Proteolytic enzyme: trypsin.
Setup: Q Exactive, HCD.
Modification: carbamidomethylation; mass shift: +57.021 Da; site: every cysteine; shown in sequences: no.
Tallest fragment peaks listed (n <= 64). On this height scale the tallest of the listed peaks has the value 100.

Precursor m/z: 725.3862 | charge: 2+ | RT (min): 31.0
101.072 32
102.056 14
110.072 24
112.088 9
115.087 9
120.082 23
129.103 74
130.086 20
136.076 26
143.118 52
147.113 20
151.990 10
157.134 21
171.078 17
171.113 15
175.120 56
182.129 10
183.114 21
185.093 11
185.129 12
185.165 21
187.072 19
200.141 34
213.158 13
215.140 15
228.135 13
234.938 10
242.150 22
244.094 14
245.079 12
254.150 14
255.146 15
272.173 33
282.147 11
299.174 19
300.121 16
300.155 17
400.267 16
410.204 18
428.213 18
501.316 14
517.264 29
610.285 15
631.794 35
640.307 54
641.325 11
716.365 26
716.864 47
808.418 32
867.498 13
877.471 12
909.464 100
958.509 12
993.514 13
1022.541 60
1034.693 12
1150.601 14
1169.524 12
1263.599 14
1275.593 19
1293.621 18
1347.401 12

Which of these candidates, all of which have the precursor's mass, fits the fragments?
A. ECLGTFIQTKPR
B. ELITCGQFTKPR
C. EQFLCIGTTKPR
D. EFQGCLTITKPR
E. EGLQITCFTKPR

Selected: E, EGLQITCFTKPR.

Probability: 90%
Marked peaks: 101.07: imm Q, 102.06: a(1), 112.09: imm R-NH3, 120.08: imm F, 175.12: y(1), 187.07: b(2), 255.15: y(2)-NH3, 272.17: y(2), 282.15: b(3)-H2O, 299.17: int(GLQ), 300.16: b(3), 400.27: y(3), 410.20: b(4)-H2O, 428.21: b(4), 501.32: y(4), 716.37: precursor-H2O^2+, 716.86: precursor-NH3^2+, 808.42: y(6), 909.46: y(7), 1022.54: y(8), 1150.60: y(9)